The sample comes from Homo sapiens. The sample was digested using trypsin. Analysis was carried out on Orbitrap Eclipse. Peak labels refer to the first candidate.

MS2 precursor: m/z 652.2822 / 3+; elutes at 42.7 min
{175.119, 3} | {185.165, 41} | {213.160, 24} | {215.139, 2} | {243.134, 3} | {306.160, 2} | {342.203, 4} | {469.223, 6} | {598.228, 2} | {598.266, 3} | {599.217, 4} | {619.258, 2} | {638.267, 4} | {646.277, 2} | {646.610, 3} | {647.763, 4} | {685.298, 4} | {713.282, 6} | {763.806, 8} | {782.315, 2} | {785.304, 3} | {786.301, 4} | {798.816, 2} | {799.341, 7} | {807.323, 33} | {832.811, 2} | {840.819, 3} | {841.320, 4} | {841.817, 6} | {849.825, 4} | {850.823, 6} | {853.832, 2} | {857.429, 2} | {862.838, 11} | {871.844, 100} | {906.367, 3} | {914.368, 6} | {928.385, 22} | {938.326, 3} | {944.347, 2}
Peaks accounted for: 175.119 is y1, 306.160 is y2, 469.223 is y3, 598.266 is y4, 685.298 is y5, 799.341 is y6, 598.228 is y9^2, 647.763 is y10^2, 713.282 is y11^2, 763.806 is y12^2, 807.323 is y13^2, 871.844 is y14^2, 928.385 is y15^2, 619.258 is y15^3, 213.160 is b2, 342.203 is b3, 782.315 is y6-NH3, 798.816 is y13-NH3^2, 862.838 is y14-H2O^2, 185.165 is a2, 646.277 is parent-H2O^3, 646.610 is parent-NH3^3, 215.139 is internal-LE-CO, 243.134 is internal-LE
Putative IDs:
#1 VLESTMVC[Carbamidomethyl]VDNSEYMR plus a sodium ion in place of a proton (+21.982 Da), site not determined: 90%
Protein match: 26S proteasome non-ATPase regulatory subunit 4 (PSMD4, P55036) | Protein positions: 2-17 | Organism: Homo sapiens